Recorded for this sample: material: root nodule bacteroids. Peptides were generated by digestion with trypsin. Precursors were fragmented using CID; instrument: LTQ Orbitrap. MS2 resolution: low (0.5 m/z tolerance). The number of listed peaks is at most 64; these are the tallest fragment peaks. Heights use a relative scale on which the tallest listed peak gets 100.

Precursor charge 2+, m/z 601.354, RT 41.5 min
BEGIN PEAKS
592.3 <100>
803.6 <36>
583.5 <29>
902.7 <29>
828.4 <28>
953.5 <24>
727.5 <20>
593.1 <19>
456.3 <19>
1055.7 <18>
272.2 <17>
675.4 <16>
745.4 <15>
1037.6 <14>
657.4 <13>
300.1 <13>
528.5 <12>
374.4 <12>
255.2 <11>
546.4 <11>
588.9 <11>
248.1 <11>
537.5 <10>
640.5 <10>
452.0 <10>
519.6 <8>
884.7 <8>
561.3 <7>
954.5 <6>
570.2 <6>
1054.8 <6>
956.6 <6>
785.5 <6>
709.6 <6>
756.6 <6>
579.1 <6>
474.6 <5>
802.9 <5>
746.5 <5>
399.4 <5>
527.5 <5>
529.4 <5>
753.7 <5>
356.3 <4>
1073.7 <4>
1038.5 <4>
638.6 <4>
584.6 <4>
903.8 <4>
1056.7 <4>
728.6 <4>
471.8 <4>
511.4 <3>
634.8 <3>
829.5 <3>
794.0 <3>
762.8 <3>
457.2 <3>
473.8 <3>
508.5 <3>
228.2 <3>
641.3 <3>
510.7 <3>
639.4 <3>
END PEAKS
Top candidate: WLVKEGDKVK, 99%
Calculated mass: 1200.6867 Da
Bonds covered: 8 of 9
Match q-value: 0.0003
Protein match: Acetyltransferase component of pyruvate dehydrogenase complex (E0H31_08300, A0A8G2MST9)
Protein positions: 22-31
Organism: Rhizobium leguminosarum
Residues whose order the peaks leave open: G6-D7
Ions assigned:
BEGIN PEAKS
592.3 <100> "precursor-H2O^2"
803.6 <36> "y7"
583.5 <29> "none"
902.7 <29> "y8"
828.4 <28> "b7"
953.5 <24> "none"
727.5 <20> "none"
593.1 <19> "none"
456.3 <19> "none"
1055.7 <18> "b9"
272.2 <17> "a2"
675.4 <16> "y6"
745.4 <15> "none"
1037.6 <14> "b9-H2O"
657.4 <13> "y6-H2O"
300.1 <13> "b2"
528.5 <12> "b9^2 or y5-H2O"
374.4 <12> "y3"
255.2 <11> "none"
546.4 <11> "y5"
588.9 <11> "none"
248.1 <11> "none"
537.5 <10> "none"
640.5 <10> "none"
452.0 <10> "y8^2"
519.6 <8> "none"
884.7 <8> "y8-H2O"
561.3 <7> "none"
954.5 <6> "none"
570.2 <6> "none"
1054.8 <6> "none"
956.6 <6> "b8"
785.5 <6> "y7-H2O"
709.6 <6> "none"
756.6 <6> "none"
579.1 <6> "none"
474.6 <5> "none"
802.9 <5> "none"
746.5 <5> "none"
399.4 <5> "b3"
527.5 <5> "b4"
529.4 <5> "none"
753.7 <5> "none"
356.3 <4> "y3-H2O"
1073.7 <4> "none"
1038.5 <4> "b9-H2O isotope"
638.6 <4> "none"
584.6 <4> "none"
903.8 <4> "y8 isotope"
1056.7 <4> "b9 isotope"
728.6 <4> "none"
471.8 <4> "none"
511.4 <3> "none"
634.8 <3> "none"
829.5 <3> "b7 isotope"
794.0 <3> "none"
762.8 <3> "none"
457.2 <3> "none"
473.8 <3> "none"
508.5 <3> "y9^2"
228.2 <3> "y2-H2O"
641.3 <3> "none"
510.7 <3> "none"
639.4 <3> "none"
END PEAKS